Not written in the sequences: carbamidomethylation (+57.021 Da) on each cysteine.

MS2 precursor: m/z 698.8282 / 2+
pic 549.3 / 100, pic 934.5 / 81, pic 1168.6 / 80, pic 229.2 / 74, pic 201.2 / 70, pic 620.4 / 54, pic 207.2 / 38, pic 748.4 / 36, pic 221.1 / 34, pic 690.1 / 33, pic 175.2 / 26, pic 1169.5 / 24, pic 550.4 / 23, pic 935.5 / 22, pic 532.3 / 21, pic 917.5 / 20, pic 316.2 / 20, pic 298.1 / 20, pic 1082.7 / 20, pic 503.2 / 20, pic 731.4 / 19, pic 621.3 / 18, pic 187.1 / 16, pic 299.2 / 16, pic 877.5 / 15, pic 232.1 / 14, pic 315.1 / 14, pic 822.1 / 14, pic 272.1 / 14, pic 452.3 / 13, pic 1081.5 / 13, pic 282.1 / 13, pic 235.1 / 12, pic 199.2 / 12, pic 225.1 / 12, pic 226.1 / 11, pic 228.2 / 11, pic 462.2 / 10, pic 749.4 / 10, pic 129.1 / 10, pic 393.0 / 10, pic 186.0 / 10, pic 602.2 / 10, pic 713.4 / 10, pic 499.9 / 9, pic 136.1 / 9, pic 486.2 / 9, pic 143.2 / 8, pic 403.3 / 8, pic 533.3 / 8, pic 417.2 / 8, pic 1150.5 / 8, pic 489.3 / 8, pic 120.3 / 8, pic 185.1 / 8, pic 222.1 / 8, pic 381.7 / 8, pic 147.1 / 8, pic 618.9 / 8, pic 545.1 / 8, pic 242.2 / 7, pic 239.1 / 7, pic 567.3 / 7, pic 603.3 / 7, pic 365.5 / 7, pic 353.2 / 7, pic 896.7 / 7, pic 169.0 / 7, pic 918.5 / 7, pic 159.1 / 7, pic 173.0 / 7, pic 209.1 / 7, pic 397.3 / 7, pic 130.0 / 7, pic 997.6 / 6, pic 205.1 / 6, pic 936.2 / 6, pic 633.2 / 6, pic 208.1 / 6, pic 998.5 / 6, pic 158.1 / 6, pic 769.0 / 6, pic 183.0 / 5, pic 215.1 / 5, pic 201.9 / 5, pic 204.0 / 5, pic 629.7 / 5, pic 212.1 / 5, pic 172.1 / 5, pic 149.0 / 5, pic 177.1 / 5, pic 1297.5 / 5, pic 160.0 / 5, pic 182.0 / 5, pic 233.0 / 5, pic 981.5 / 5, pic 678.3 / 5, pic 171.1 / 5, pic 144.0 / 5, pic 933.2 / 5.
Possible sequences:
1) VESFGEQAPYNR (0.99)
Precursor mass error: -0.0 ppm; Source protein: Short-chain dehydrogenase/reductase SDR (MSMEI_1739, I7G4W0); Species: Mycolicibacterium smegmatis; Neutral mass: 1395.642 Da; Order taken from the database: Y10-N11
Peak identities:
imm. F 120.3
imm. Y 136.1
y1-NH3 158.1
y1 175.2
a2 201.2
b2 229.2
y2-NH3 272.1
b3-H2O 298.1
b3 316.2
y3 452.3
y4-NH3 or y9-H2O^2+ 532.3
y4 549.3
y4 13C 550.4
y5 620.4
y5 13C 621.3
precursor-H2O^2+ 690.1
y6-NH3 731.4
y6 748.4
y6 13C 749.4
y7 877.5
y8-NH3 or a9 917.5
y8 934.5
y8 13C 935.5
y9 1081.5
y10-H2O 1150.5
y10 1168.6
y10 13C 1169.5
y11 1297.5

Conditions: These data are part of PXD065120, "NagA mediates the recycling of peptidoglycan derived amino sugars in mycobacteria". The sample is from Mycolicibacterium smegmatis. Recorded for this sample: material: whole cells; medium: Middlebrook 7H9; time: mid-exponential phase (OD600 0.8); genotype: nagA deletion mutant. Protease: trypsin. Acquisition instrument: Orbitrap Fusion. Fragment masses are of low resolution, good to about 0.5 m/z.